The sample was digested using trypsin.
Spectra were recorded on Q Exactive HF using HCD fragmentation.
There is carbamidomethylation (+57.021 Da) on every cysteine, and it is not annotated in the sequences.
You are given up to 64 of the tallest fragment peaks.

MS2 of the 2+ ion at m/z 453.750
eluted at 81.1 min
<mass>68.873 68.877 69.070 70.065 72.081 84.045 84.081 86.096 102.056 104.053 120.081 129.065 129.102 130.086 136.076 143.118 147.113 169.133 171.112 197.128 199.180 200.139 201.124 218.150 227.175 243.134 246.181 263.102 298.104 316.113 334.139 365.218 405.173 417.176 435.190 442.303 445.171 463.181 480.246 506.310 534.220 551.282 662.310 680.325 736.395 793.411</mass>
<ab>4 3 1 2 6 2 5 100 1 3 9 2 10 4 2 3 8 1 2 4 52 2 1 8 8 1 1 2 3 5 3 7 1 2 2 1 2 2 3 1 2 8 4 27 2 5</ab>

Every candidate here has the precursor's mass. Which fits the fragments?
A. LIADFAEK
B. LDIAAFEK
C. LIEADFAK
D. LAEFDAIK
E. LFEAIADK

Best fit: C

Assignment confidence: 0.99
Matched peaks: Imm-E-H2O (84.05), Imm-K-NH3 (84.08), Imm-L/I (86.10), Imm-E (102.06), Imm-F (120.08), y1-H2O (129.10), y1-NH3 (130.09), y1 (147.11), a2 (199.18), y2-H2O (200.14), y2-NH3 (201.12), y2 (218.15), b2 (227.18), internal-IE (243.13), internal-DF (263.10), internal-EAD-H2O (298.10), internal-EAD (316.11), internal-ADF (334.14), y3 (365.22), internal-EADF (463.18), y4 (480.25), y5 (551.28), y6-H2O (662.31), y6 (680.33), y7 (793.41)